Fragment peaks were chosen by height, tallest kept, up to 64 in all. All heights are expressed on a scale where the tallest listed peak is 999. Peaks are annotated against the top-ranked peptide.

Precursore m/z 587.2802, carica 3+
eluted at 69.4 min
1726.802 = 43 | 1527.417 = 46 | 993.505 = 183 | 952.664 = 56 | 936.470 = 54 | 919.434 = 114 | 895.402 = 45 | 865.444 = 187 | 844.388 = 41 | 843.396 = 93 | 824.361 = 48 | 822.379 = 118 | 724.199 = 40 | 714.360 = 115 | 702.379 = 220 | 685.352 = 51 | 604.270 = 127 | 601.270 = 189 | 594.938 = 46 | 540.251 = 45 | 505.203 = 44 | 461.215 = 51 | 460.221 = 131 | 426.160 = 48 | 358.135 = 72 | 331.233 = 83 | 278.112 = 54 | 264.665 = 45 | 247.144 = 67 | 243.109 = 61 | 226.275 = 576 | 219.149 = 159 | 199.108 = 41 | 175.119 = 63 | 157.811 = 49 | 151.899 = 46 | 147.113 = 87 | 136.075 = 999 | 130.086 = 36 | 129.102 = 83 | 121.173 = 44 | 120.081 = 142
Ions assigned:
120.08,immonium F
129.10,y1-H2O
130.09,y1-NH3
136.08,immonium Y
147.11,y1
219.15,a2
243.11,internal-NQ
247.14,b2
278.11,internal-YN
331.23,y3
358.14,internal-GGQD
460.22,y8-NH3^2
604.27,b6
685.35,y6-NH3
702.38,y6
822.38,y15-NH3^2
824.36,b8
865.44,y7
895.40,b9
919.43,y8-NH3
936.47,y8
993.51,y9
Interpretation: VFGGQDYGAYNQEALK
Probability correct: 0.99
PTMs: none; Molecular formula: C79H114N20O26; Theoretical neutral mass: 1758.8213 Da; Precursor error: -1.4 ppm; Backbone bonds with an ion: 8 of 15; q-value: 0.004; Protein match: GBF-interacting protein 1 N-terminal domain-containing protein (CHLRE_09g397549v5, A0A2K3DEQ6); Location: 555-570; Taxon: Chlamydomonas reinhardtii; Precursor neutral mass: 1758.819 Da

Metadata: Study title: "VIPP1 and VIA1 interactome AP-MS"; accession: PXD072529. Species in the dataset: Synechocystis sp. PCC 6803 and Chlamydomonas reinhardtii. Recorded for this sample: extract: co-immunoprecipitation eluate, in-gel trypsin digest. Digestion enzyme: trypsin. The data were collected using HCD fragmentation.